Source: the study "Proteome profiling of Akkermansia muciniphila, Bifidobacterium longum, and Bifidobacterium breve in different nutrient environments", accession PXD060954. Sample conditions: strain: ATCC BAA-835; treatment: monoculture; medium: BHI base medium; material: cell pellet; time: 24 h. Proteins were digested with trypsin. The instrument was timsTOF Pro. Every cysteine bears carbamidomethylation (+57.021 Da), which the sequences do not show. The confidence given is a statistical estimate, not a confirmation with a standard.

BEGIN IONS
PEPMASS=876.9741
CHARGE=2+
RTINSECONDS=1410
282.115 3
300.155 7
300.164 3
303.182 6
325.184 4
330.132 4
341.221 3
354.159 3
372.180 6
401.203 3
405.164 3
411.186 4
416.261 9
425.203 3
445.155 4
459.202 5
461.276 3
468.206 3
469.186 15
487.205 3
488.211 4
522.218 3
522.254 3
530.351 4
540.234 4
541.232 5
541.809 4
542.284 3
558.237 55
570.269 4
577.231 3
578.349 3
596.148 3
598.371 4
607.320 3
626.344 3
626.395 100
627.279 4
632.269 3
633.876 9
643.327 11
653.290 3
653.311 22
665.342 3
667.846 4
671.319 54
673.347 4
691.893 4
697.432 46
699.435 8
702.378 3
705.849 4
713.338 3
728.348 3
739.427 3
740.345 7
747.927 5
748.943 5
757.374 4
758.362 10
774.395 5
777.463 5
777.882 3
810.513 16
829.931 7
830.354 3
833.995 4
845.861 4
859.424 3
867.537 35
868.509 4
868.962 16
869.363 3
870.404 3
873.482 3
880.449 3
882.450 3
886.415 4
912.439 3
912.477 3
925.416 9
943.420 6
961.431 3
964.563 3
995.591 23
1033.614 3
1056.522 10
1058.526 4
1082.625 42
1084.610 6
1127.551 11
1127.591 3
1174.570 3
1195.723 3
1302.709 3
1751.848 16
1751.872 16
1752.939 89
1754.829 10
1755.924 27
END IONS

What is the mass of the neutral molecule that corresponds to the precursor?
1751.934 Da, the result of (m/z minus 1.00728) times 2.

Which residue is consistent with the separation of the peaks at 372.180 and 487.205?
The spacing of 115.025 matches aspartate (D), whose residue mass is 115.027.

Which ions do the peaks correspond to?
303.182 y2 +QR; 416.261 y3 +L; 626.395 y5 +PL; 697.432 y6 +A; 810.513 y7 +L; 867.537 y8 +G; 995.591 y9 +Q; 1082.625 y10 +S; 1195.723 y11 +I; 598.371 y11++; 633.876 y12++ +A; 747.927 y14++ +LD; 372.180 b3 +EEL; 487.205 b4 +D; 558.237 b5 +A; 671.319 b6 +I; 758.362 b7 +S; 886.415 b8 +Q; 943.420 b9 +G; 1056.522 b10 +L; 1127.551 b11 +A; 739.427 y14-NH3++; 469.186 b4-H2O; 540.234 b5-H2O; 653.311 b6-H2O; 740.345 b7-H2O; 925.416 b9-H2O; 643.327 a6; 1752.939 parent; 300.155 int. LDA

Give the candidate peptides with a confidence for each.
EELDAISQGLAPLLQR - confident, 99%

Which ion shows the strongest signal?
Assignment for m/z 626.395: y5, i.e. the last 5 residues (PLLQR), charge 1+.